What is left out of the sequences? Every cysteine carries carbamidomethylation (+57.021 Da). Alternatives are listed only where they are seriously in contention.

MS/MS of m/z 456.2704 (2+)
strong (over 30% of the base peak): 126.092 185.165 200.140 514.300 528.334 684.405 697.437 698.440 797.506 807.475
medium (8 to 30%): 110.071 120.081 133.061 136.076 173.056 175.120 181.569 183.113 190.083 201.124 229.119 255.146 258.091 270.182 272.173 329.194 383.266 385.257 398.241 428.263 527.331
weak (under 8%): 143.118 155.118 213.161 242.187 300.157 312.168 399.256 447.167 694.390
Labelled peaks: 126.092 = Imm-K(ac)-NH3, 143.118 = Imm-K(ac), 175.120 = y1, 200.140 = a2, 255.146 = y2-NH3, 272.173 = y2, 385.257 = y3, 398.241 = b3, 514.300 = y4, 684.405 = y5
Proposed peptide: NLK[+42.0106]EIPR (prob. 99%)
Mods: acetylation on K3
Molecular formula: C40H70N12O12
Calculated mass: 910.5236 Da
Share of listed intensity explained: 38%
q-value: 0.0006
Protein's organism: Saccharomyces cerevisiae
Order not fixed by the main ion series: N1-L2

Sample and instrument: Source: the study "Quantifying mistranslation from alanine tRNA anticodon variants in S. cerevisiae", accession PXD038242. Sample: Saccharomyces cerevisiae. The sample: material: cells; medium: medium lacking leucine and uracil. Digestion protease: trypsin. Instrument: Orbitrap Eclipse; fragmentation: HCD.